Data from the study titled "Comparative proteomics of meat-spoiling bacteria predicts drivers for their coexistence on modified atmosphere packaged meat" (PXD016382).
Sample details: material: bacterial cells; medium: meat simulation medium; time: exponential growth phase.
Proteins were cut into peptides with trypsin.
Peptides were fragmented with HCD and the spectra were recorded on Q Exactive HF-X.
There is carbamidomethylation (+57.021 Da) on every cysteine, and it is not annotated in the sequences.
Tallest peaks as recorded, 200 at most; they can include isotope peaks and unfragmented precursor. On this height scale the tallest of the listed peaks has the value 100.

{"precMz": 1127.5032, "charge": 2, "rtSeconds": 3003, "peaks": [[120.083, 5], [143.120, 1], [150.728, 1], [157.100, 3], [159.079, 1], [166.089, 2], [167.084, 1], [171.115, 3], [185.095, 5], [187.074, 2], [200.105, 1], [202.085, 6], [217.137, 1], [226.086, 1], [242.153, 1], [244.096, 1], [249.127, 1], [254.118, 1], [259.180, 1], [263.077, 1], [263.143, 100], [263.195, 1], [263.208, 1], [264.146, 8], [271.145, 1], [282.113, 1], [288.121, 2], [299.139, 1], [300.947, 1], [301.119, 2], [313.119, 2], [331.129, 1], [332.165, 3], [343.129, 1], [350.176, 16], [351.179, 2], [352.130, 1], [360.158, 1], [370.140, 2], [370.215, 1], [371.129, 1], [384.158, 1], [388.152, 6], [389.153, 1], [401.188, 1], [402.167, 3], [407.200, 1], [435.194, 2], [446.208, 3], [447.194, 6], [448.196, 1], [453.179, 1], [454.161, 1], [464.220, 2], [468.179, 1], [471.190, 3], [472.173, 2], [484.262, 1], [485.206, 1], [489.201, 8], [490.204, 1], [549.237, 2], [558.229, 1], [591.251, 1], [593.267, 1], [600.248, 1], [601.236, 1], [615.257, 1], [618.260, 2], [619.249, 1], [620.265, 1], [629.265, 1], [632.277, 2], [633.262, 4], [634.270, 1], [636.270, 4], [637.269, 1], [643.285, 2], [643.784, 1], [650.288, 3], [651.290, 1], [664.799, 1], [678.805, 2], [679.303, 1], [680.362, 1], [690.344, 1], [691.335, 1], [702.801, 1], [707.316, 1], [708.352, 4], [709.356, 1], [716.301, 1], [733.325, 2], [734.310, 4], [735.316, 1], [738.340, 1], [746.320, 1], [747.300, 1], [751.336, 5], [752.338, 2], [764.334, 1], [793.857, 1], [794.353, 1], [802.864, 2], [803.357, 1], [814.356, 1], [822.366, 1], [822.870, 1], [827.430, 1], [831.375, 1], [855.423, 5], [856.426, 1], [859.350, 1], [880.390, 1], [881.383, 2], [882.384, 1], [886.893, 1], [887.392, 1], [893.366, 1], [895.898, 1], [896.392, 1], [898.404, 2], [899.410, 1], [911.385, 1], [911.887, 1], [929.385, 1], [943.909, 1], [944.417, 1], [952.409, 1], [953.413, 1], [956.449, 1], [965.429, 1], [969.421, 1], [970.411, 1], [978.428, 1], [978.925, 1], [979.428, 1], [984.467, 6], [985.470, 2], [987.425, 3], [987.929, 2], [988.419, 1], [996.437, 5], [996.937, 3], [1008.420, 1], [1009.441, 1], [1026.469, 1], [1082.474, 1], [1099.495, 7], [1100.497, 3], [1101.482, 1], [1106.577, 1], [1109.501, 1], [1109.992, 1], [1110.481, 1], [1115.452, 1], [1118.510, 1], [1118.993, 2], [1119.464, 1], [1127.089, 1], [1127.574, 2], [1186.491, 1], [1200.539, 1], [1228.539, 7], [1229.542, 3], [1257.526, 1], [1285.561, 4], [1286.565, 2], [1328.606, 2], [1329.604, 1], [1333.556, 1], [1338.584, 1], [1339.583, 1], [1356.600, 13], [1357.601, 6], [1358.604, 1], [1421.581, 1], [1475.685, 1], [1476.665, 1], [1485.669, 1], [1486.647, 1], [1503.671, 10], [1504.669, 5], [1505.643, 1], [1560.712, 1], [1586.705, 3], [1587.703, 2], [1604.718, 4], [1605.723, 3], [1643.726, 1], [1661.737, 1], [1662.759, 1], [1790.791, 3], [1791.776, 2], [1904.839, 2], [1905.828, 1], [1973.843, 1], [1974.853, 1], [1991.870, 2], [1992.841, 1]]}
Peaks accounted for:
166.089: y(1)+ +F
263.143: y(2)+ +P
350.176: y(3)+ +S
464.220: y(4)+ +N
593.267: y(5)+ +E
650.288: y(6)+ +G
751.336: y(7)+ +T
898.404: y(8)+ +F
1026.469: y(10)+ +GA
171.115: b(2)+ +VA
242.153: b(3)+ +A
370.215: b(4)+ +Q
484.262: b(5)+ +N
708.352: b(7)+ +SH
855.423: b(8)+ +F
984.467: b(9)+ +E
1099.495: b(10)+ +D
1228.539: b(11)+ +E
1285.561: b(12)+ +G
643.285: b(12)++
1356.600: b(13)+ +A
678.805: b(13)++
1503.671: b(14)+ +F
1604.718: b(15)+ +T
802.864: b(15)++
1661.737: b(16)+ +G
831.375: b(16)++
1790.791: b(17)+ +E
895.898: b(17)++
1904.839: b(18)+ +N
1991.870: b(19)+ +S
996.437: b(19)++
332.165: y(3)-H2O+
446.208: y(4)-H2O+
447.194: y(4)-NH3+
632.277: y(6)-H2O+
633.262: y(6)-NH3+
733.325: y(7)-H2O+
734.310: y(7)-NH3+
880.390: y(8)-H2O+
881.383: y(8)-NH3+
1009.441: y(10)-NH3+
690.344: b(7)-H2O+
1082.474: b(10)-NH3+
1338.584: b(13)-H2O+
1339.583: b(13)-NH3+
1485.669: b(14)-H2O+
1486.647: b(14)-NH3+
1586.705: b(15)-H2O+
793.857: b(15)-H2O++
1643.726: b(16)-H2O+
822.366: b(16)-H2O++
886.893: b(17)-H2O++
943.909: b(18)-H2O++
1973.843: b(19)-H2O+
987.425: b(19)-H2O++
143.120: a(2)+
680.362: a(7)+
827.430: a(8)+
1200.539: a(11)+
1328.606: a(13)+
1475.685: a(14)+
1118.993: p-NH3++
157.100: SP-CO internal
159.079: TG internal
167.084: SP-H2O internal
185.095: SP internal
187.074: EG internal
200.105: AQ internal
202.085: NS internal
226.086: EN-H2O internal
244.096: EN internal
249.127: FT internal
271.145: AAQ internal
288.121: TGE internal
299.139: NSP internal
301.119: GEN internal
313.119: ENS-H2O internal
331.129: ENS internal
388.152: GENS internal
402.167: TGEN internal
435.194: FTGE internal
120.083: immonium F
264.146: y(2)+ iso1
351.179: y(3)+ iso1
389.153: GENS internal iso1
448.196: y(4)-NH3+ iso1
634.270: y(6)-NH3+ iso1
643.784: b(12)++ iso1
651.290: y(6)+ iso1
679.303: b(13)++ iso1
709.356: b(7)+ iso1
735.316: y(7)-NH3+ iso1
752.338: y(7)+ iso1
794.353: b(15)-H2O++ iso1
822.870: b(16)-H2O++ iso1
856.426: b(8)+ iso1
882.384: y(8)-NH3+ iso1
887.392: b(17)-H2O++ iso1
896.392: b(17)++ iso1
899.410: y(8)+ iso1
944.417: b(18)-H2O++ iso1
985.470: b(9)+ iso1
987.929: b(19)-H2O++ iso1
996.937: b(19)++ iso1
1100.497: b(10)+ iso1
1229.542: b(11)+ iso1
1286.565: b(12)+ iso1
1329.604: a(13)+ iso1
1357.601: b(13)+ iso1
1358.604: b(13)+ iso2
1504.669: b(14)+ iso1
1587.703: b(15)-H2O+ iso1
1605.723: b(15)+ iso1
1905.828: b(18)+ iso1
1974.853: b(19)-H2O+ iso1
Peptide candidates:
#1 VAAQNSHFEDEGAFTGENSPF (99%)
Chemical formula: C98H136N26O36 | Theoretical neutral mass: 2252.9611 Da | Matched intensity: 82% | Bond coverage: 18 of 20 | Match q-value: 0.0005 | Organism: Brochothrix thermosphacta | Termini: one end was not made by the enzyme | Residues whose order the peaks leave open: V1-A2, S6-H7